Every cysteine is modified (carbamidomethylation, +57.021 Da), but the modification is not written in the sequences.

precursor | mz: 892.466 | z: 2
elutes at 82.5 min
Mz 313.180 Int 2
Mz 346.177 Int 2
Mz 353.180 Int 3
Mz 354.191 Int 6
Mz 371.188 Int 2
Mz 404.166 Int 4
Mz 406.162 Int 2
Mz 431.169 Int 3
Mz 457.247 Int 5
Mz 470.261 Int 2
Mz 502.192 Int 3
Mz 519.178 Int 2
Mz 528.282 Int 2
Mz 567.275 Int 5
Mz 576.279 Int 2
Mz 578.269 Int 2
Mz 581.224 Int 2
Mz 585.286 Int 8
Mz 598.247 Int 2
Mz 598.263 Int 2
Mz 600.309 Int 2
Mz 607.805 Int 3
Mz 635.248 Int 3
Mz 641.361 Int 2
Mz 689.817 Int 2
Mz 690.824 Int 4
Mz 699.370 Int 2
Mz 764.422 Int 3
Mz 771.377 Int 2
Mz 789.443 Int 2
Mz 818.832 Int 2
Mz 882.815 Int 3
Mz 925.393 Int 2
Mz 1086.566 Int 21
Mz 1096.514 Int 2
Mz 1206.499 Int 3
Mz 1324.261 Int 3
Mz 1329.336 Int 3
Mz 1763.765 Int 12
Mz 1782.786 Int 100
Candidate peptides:
  EQIVDLPSNFLAYFK, probability 99%
Elemental formula: C85H126N18O24; Intensity explained: 21%; Cleavages seen: 7 of 14; Observed mass: 1782.917 Da; Order not fixed by the main ion series: E1-I3, P7-F10, Y13-K15
Annotation:
353.18 b3-H2O
371.19 b3
457.25 y3
470.26 b4
528.28 y4
567.28 b5-H2O
585.29 b5
641.36 y5
1086.57 y9

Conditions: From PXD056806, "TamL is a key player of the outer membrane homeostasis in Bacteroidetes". Organism(s): Flavobacterium johnsoniae. Recorded for this sample: medium: CYE medium. For digestion, trypsin was used. Analysis was carried out on timsTOF Pro.